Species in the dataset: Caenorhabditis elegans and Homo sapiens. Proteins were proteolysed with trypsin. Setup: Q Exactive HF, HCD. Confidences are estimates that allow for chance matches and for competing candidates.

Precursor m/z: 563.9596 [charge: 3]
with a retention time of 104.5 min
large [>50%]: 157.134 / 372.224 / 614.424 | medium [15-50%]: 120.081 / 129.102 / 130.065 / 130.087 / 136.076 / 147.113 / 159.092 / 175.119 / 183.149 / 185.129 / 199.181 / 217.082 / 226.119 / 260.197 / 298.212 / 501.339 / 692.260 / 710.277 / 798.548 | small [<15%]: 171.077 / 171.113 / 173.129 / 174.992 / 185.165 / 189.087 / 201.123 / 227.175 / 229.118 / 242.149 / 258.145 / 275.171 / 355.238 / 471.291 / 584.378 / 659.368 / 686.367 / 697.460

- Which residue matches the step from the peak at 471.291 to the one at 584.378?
  The gap comes to 113.087. The residue that fits is leucine or isoleucine (L/I), residue mass 113.084.

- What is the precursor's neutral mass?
  The neutral mass is 1688.857 Da, from (m/z − 1.00728) × 3.

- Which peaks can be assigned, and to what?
  147.113 y1; 275.171 y2; 372.224 y3; 471.291 y4; 584.378 y5; 697.460 y6; 710.277 b6; 129.102 y1-H2O; 130.087 y1-NH3; 258.145 y2-NH3; 692.260 b6-H2O; 159.092 imm W

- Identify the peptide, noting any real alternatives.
  - EAEHQDPWLLVPQK | confident

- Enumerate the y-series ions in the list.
  y1, y2, y3, y4, y5 and y6.

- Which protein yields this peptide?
  ABC1 atypical kinase-like domain-containing protein (CELE_Y32H12A.7, A0A8S4QBT6, Caenorhabditis elegans), residues 48 to 61.